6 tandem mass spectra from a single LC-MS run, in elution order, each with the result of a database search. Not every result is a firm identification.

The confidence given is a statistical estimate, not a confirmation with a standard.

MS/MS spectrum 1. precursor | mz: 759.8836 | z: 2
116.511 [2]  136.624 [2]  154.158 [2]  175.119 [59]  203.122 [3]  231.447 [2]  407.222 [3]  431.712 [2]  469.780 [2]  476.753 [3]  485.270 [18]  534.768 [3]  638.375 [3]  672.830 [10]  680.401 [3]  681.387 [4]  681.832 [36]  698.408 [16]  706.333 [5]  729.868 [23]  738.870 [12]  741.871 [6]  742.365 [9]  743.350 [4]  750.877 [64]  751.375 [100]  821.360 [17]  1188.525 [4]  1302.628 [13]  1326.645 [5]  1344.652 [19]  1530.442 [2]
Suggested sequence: VMFGDRDAPAQRR [0.90]
Modified residues: none
Calculated mass: 1517.7521 Da
Precursor mass error: +0.3 ppm
Share of listed intensity explained: 72%
Stretches of unproven order: V1-D5, A8-Q11
Peak labels:
116.511 [2](?)  136.624 [2](?)  154.158 [2](?)  175.119 [59](y1)  203.122 [3](a2)  231.447 [2](?)  407.222 [3](y7++)  431.712 [2](?)  469.780 [2](?)  476.753 [3](y8-NH3++)  485.270 [18](y8++)  534.768 [3](?)  638.375 [3](?)  672.830 [10](b12++)  680.401 [3](?)  681.387 [4](y6-NH3)  681.832 [36](?)  698.408 [16](y6)  706.333 [5](b6)  729.868 [23](?)  738.870 [12](?)  741.871 [6](?)  742.365 [9](?)  743.350 [4](?)  750.877 [64](p-H2O++)  751.375 [100](p-NH3++)  821.360 [17](b7)  1188.525 [4](b11)  1302.628 [13](?)  1326.645 [5](b12-H2O)  1344.652 [19](b12)  1530.442 [2](?)

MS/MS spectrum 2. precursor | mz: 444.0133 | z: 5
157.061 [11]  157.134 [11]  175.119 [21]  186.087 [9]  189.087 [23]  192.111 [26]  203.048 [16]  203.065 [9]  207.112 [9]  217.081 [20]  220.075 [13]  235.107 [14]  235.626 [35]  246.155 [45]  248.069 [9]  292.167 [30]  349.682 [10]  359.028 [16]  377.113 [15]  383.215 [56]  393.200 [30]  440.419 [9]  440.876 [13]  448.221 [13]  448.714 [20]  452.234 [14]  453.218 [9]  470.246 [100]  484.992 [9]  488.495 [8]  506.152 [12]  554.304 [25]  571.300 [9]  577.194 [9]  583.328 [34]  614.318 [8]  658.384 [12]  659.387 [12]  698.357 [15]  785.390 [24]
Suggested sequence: C[+57.0215]SEEALKKANDGQSDLSHAR [0.99]
Modified residues: carbamidomethylation on C1
Calculated mass: 2215.0288 Da
Precursor mass error: +0.6 ppm
Share of listed intensity explained: 77%
Stretches of unproven order: C1-S2, L6-Q13
Peak labels:
157.061 [11](?)  157.134 [11](?)  175.119 [21](y1)  186.087 [9](AN internal)  189.087 [23](SE-CO internal)  192.111 [26](y3++)  203.048 [16](?)  203.065 [9](SD internal)  207.112 [9](?)  217.081 [20](SE internal)  220.075 [13](a2)  235.107 [14](?)  235.626 [35](y4++)  246.155 [45](y2)  248.069 [9](b2)  292.167 [30](y5++)  349.682 [10](y6++)  359.028 [16](?)  377.113 [15](b3)  383.215 [56](y3)  393.200 [30](y7++)  440.419 [9](?)  440.876 [13](?)  448.221 [13](y8-H2O++)  448.714 [20](y8-NH3++)  452.234 [14](y4-H2O)  453.218 [9](y4-NH3)  470.246 [100](y4)  484.992 [9](?)  488.495 [8](?)  506.152 [12](b4)  554.304 [25](?)  571.300 [9](?)  577.194 [9](b5)  583.328 [34](y5)  614.318 [8](?)  658.384 [12](?)  659.387 [12](?)  698.357 [15](y6)  785.390 [24](y7)

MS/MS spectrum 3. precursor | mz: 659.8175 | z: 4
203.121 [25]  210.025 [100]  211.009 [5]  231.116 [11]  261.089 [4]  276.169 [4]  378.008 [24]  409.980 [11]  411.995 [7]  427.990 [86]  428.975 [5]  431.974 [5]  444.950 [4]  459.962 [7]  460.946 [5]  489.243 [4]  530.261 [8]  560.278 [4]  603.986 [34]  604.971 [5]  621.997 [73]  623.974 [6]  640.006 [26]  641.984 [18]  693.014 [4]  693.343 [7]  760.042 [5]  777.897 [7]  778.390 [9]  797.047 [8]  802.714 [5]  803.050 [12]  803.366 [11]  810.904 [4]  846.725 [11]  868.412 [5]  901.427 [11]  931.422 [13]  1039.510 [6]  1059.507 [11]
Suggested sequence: VMEAEFKSC[+57.0215]PADLVKQNEANAER [0.90]
Modified residues: carbamidomethylation on C9
Calculated mass: 2635.2370 Da
Precursor mass error: +1.5 ppm
Share of listed intensity explained: 22%
Stretches of unproven order: V1-M2, E3-E5, F6-K7, S8-C9, P10-V14, N17-E18, N20-R23
Peak labels:
203.121 [25](a2)  210.025 [100](?)  211.009 [5](?)  231.116 [11](b2)  261.089 [4](?)  276.169 [4](?)  378.008 [24](?)  409.980 [11](?)  411.995 [7](?)  427.990 [86](?)  428.975 [5](?)  431.974 [5](?)  444.950 [4](?)  459.962 [7](?)  460.946 [5](?)  489.243 [4](y4)  530.261 [8](y9++)  560.278 [4](y5)  603.986 [34](?)  604.971 [5](?)  621.997 [73](?)  623.974 [6](?)  640.006 [26](?)  641.984 [18](?)  693.014 [4](y18+++)  693.343 [7](y18+++ 13C)  760.042 [5](?)  777.897 [7](y14++)  778.390 [9](?)  797.047 [8](?)  802.714 [5](y21+++)  803.050 [12](y21+++ 13C)  803.366 [11](y7)  810.904 [4](?)  846.725 [11](?)  868.412 [5](?)  901.427 [11](y16++)  931.422 [13](y8)  1039.510 [6](?)  1059.507 [11](y9)

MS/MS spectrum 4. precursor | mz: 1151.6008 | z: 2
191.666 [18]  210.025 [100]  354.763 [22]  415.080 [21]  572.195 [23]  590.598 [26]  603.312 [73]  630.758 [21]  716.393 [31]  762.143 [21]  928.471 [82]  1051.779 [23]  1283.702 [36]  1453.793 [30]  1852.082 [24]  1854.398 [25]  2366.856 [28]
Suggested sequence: TIAEEAAYGIKNIPDLPSNASK [0.60]; alternatively none of these [0.40]
Peak labels:
191.666 [18](?)  210.025 [100](?)  354.763 [22](?)  415.080 [21](?)  572.195 [23](?)  590.598 [26](?)  603.312 [73](y6)  630.758 [21](?)  716.393 [31](y7)  762.143 [21](?)  928.471 [82](y9)  1051.779 [23](?)  1283.702 [36](y12)  1453.793 [30](y14)  1852.082 [24](?)  1854.398 [25](?)  2366.856 [28](?)

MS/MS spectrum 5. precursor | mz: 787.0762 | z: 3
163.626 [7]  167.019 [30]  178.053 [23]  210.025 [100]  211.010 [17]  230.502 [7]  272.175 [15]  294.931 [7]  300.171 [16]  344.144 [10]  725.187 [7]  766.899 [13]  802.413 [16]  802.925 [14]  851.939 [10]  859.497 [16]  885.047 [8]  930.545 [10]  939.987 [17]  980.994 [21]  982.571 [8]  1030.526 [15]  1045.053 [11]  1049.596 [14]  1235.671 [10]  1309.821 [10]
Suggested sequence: WLVEEVAPSLPAEMRSEFIR [0.90]
Modified residues: none
Calculated mass: 2358.2042 Da
Precursor mass error: +1.1 ppm
Share of listed intensity explained: 22%
Stretches of unproven order: W1-L2, E4-V6, P8-R20
Peak labels:
163.626 [7](?)  167.019 [30](?)  178.053 [23](?)  210.025 [100](?)  211.010 [17](?)  230.502 [7](?)  272.175 [15](a2)  294.931 [7](?)  300.171 [16](b2)  344.144 [10](?)  725.187 [7](?)  766.899 [13](y13++)  802.413 [16](y14++)  802.925 [14](?)  851.939 [10](?)  859.497 [16](?)  885.047 [8](?)  930.545 [10](?)  939.987 [17](?)  980.994 [21](y17++)  982.571 [8](?)  1030.526 [15](y18++)  1045.053 [11](?)  1049.596 [14](?)  1235.671 [10](?)  1309.821 [10](?)

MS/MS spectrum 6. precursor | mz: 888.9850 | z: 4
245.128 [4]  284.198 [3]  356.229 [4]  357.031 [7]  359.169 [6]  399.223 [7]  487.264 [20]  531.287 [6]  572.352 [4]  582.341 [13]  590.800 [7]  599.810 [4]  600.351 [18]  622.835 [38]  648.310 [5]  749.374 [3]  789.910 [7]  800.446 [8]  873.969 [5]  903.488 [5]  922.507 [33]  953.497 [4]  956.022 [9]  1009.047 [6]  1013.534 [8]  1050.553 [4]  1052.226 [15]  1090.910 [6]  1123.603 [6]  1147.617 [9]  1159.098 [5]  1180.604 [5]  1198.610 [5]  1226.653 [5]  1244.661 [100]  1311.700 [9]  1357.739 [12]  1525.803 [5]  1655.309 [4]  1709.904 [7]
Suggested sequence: ALVDPTEQRLIDSASLPFGGKIPPFGTTIGIGER [0.90]
Modified residues: none
Calculated mass: 3551.8988 Da
Precursor mass error: +3.4 ppm
Share of listed intensity explained: 76%
Stretches of unproven order: A1-V3, P5-L10, D12-L16, G19-K21, G26-I29, G30-R34
Peak labels:
245.128 [4](PF internal)  284.198 [3](b3)  356.229 [4](GGKI internal)  357.031 [7](?)  359.169 [6](PFGG internal)  399.223 [7](b4)  487.264 [20](PFGGK internal)  531.287 [6](y5)  572.352 [4](?)  582.341 [13](?)  590.800 [7](?)  599.810 [4](?)  600.351 [18](PFGGKI internal)  622.835 [38](y12++)  648.310 [5](?)  749.374 [3](?)  789.910 [7](b15-H2O++)  800.446 [8](y16++)  873.969 [5](y17++)  903.488 [5](y9)  922.507 [33](y18++)  953.497 [4](?)  956.022 [9](?)  1009.047 [6](?)  1013.534 [8](?)  1050.553 [4](y10)  1052.226 [15](y30+++)  1090.910 [6](?)  1123.603 [6](b10)  1147.617 [9](y11)  1159.098 [5](y23++)  1180.604 [5](?)  1198.610 [5](?)  1226.653 [5](y12-H2O)  1244.661 [100](y12)  1311.700 [9](?)  1357.739 [12](y13)  1525.803 [5](?)  1655.309 [4](?)  1709.904 [7](b16)

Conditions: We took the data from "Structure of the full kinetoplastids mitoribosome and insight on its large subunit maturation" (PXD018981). The study covers Leishmania tarentolae and Trypanosoma cruzi cruzi. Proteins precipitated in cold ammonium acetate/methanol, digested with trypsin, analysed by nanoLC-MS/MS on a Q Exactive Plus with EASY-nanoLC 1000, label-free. Cleaved with trypsin.